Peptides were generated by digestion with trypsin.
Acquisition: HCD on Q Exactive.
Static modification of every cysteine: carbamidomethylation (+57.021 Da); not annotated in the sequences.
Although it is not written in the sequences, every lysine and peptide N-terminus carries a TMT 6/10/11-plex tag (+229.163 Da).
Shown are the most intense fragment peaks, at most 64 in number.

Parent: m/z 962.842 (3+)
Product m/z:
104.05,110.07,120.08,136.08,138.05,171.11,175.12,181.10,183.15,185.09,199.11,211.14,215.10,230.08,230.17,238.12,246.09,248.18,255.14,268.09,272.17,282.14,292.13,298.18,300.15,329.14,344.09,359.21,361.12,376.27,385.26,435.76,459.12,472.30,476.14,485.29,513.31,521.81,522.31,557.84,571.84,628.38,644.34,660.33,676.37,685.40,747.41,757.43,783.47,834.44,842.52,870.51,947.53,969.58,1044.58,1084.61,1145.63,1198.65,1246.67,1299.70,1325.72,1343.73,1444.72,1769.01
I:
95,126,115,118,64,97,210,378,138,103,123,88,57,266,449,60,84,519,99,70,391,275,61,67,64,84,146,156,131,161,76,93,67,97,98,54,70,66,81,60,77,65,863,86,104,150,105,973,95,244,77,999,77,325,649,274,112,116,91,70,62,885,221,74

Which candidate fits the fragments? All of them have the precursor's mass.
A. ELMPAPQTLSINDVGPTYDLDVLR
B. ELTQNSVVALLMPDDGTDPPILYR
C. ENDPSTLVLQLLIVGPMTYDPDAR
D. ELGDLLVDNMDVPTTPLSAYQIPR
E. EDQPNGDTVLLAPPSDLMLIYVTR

Answer: D

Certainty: very high, 99%
Labelled peaks: 175.12 [y(1)]; 272.17 [y(2)]; 385.26 [y(3)]; 513.31 [y(4)]; 676.37 [y(5)]; 747.41 [y(6)]; 834.44 [y(7)]; 947.53 [y(8)]; 1044.58 [y(9)]; 1145.63 [y(10)]; 1246.67 [y(11)]; 1343.73 [y(12)]; 359.21 [b(1)]; 472.30 [b(2)]; 644.34 [b(4)]; 757.43 [b(5)]; 870.51 [b(6)]; 969.58 [b(7)]; 1084.61 [b(8)]; 1198.65 [b(9)]; 1444.72 [b(11)]; 255.14 [y(2)-NH3]; 1325.72 [y(12)-H2O]; 842.52 [a(6)]; 171.11 [int. LG]; 181.10 [int. PT-H2O]; 183.15 [int. PL-CO]; 199.11 [int. PT]; 211.14 [int. PL]; 215.10 [int. VD]; 230.08 [int. DN]; 246.09 [int. NM]; 282.14 [int. PTT-H2O]; 292.13 [int. YQ]; 298.18 [int. VPT]; 300.15 [int. PTT]; 329.14 [int. VDN]; 361.12 [int. DNM]; 476.14 [int. DNMD]; 660.33 [int. PLSAYQ]; 104.05 [Imm-M]; 136.08 [Imm-Y]; 230.17 [cleaved tag]